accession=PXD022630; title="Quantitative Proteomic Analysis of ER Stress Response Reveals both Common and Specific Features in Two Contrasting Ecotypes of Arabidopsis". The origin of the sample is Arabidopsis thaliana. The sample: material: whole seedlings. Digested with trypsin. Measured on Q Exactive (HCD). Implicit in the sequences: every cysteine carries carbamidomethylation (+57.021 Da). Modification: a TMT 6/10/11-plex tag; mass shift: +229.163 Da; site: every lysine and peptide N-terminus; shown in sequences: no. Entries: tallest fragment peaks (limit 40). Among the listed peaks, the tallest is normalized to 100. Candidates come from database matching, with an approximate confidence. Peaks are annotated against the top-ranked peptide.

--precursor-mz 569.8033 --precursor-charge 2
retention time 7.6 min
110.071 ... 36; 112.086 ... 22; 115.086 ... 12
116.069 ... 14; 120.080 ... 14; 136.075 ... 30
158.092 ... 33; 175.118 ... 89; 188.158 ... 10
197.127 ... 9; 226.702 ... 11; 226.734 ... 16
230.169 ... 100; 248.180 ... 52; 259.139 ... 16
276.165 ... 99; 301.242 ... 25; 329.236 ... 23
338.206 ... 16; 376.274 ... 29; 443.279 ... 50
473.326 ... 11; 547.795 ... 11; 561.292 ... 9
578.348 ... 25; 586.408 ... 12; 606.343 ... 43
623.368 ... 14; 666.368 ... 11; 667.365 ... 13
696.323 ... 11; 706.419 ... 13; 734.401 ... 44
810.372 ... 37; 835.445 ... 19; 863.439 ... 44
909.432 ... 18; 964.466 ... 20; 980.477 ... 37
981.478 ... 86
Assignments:
175.118: y_1 +R
276.165: y_2 +T
696.323: y_5 +YQE
810.372: y_6 +N
329.236: b_1 +V
443.279: b_2 +N
606.343: b_3 +Y
734.401: b_4 +Q
863.439: b_5 +E
158.092: y_1-NH3
259.139: y_2-NH3
301.242: a_1
578.348: a_3
835.445: a_5
561.292: precursor-NH3^2
112.086: imm(R-NH3)
136.075: imm(Y)
230.169: tag ion
Likeliest peptide: VNYQETR
Match probability: 99%
Lower-ranked matches: none in contention
Modified residues: only the fixed ones | Formula: C46[13C]4H80N13[15N]O16 | Theoretical neutral mass: 1137.5981 Da | Explained intensity: 61% | Observed mass: 1137.592 Da | Order not fixed by the main ion series: none